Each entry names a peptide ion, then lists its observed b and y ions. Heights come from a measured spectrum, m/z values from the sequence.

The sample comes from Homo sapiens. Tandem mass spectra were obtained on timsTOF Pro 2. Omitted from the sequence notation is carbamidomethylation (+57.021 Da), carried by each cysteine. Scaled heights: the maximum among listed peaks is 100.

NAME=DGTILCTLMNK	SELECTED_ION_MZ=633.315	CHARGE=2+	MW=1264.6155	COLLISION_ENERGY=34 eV
MZ RA label
261.1557 22 y2
274.1034 48 b3
387.1874 10 b4
392.1962 36 y3
500.2715 9 b5
505.2803 20 y4
606.3279 44 y5
660.3021 11 b6
766.3586 100 y6
879.4427 33 y7
992.5267 20 y8
1093.5745 7 y9
END

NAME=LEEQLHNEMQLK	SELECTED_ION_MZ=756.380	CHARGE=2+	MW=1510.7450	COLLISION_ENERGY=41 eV
MZ RA label
243.1339 82 b2
260.1969 50 y2
388.2554 45 y3
500.2351 50 b4
519.2960 50 y4
613.3192 72 b5
648.3385 29 y5
750.3781 34 b6
762.3815 31 y6
864.4210 22 b7
899.4404 100 y7
993.4636 37 b8
1012.5244 17 y8
1124.5040 13 b9
1252.5626 44 b10
1269.6256 13 y10
1398.6682 38 y11
END

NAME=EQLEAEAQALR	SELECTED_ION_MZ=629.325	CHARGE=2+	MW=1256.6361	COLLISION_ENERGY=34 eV
MZ RA label
258.1085 58 b2
359.2401 37 y3
371.1925 29 b3
558.3358 19 y5
571.2722 17 b5
687.3784 58 y6
758.4155 100 y7
887.4581 62 y8
1000.5422 25 y9
1128.6007 41 y10
END

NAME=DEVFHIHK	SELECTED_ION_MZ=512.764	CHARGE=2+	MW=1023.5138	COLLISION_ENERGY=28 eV
MZ RA label
245.0768 22 b2
284.1717 17 y2
344.1452 55 b3
397.2558 26 y3
491.2137 34 b4
534.3147 68 y4
628.2725 36 b5
681.3831 57 y5
741.3566 43 b6
780.4515 100 y6
878.4155 17 b7
909.4941 20 y7
END

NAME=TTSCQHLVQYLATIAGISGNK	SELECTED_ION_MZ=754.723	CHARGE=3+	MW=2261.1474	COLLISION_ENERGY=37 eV
MZ RA label
318.1772 20 y3
380.2216 34 y8^2
405.2092 62 y4
414.6871 32 b7^2
518.2933 50 y5
528.2505 39 b9^2
575.3148 30 y6
578.2239 28 b5
609.7822 31 b10^2
646.3519 100 y7
666.3243 37 b11^2
668.3670 74 y13^2
701.8428 22 b12^2
715.2828 10 b6
752.3666 23 b13^2
759.4359 7 y8
828.3669 18 b7
860.4836 26 y9
927.4353 38 b8
931.5208 61 y10
972.9960 48 b18^2
1001.5068 23 b19^2
1030.5333 24 y19^2
1044.6047 34 y11
1055.4939 27 b9
1058.5282 37 b20^2
1207.6681 12 y12
1218.5571 21 b10
1331.6412 15 b11
1402.6783 19 b12
1434.7952 11 y14
END

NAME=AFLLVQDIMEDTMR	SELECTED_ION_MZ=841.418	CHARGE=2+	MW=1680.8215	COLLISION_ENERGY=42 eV
MZ RA label
332.1969 95 b3
407.2071 48 y3
445.2809 100 b4
522.2341 31 y4
544.3494 51 b5
651.2767 59 y5
782.3171 41 y6
900.5189 5 b8
1010.4282 26 y8
1138.4867 30 y9
1237.5552 38 y10
1350.6392 35 y11
END

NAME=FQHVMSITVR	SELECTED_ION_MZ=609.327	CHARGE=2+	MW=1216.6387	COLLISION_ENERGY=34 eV
MZ RA label
413.1932 61 b3
575.3511 100 y5
706.3916 94 y6
805.4600 72 y7
942.5189 67 y8
944.4658 67 b8
END

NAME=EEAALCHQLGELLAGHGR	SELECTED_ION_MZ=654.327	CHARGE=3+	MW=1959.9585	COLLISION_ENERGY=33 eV
MZ RA label
330.1296 44 b3
369.1993 62 y3
401.1667 60 b4
426.2208 45 y4
497.2579 100 y5
514.2507 39 b5
610.3420 42 y6
723.4260 39 y7
724.3648 50 y13^2
780.9068 43 y14^2
811.3403 9 b7
816.4254 41 y15^2
851.9439 44 y16^2
852.4686 83 y8
909.4901 36 y9
1022.5742 33 y10
1150.6327 17 y11
1238.5470 39 b11
END

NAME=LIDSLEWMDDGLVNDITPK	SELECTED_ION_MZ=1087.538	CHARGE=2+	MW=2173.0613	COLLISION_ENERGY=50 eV
MZ RA label
345.2133 85 y3
429.2344 100 b4
458.2973 76 y4
542.3184 77 b5
573.3243 69 y5
671.3610 66 b6
687.3672 84 y6
786.4356 34 y7
857.4404 57 b7
956.5411 58 y9
988.4808 49 b8
1071.5681 54 y10
1103.5078 22 b9
1186.5950 33 y11
1317.6355 69 y12
1388.6403 68 b12
1503.7148 54 y13
1632.7574 8 y14
END

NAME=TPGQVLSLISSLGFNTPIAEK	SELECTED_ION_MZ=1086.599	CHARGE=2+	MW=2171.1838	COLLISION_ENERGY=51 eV
MZ RA label
384.1878 70 b4
483.2562 43 b5
557.3293 88 y5
596.3402 34 b6
658.3770 53 y6
683.3723 100 b7
772.4199 55 y7
796.4564 34 b8
909.5404 44 b9
976.5098 59 y9
1083.6045 37 b11
1089.5939 45 y10
1176.6259 24 y11
1263.6580 45 y12
1376.7421 34 y13
END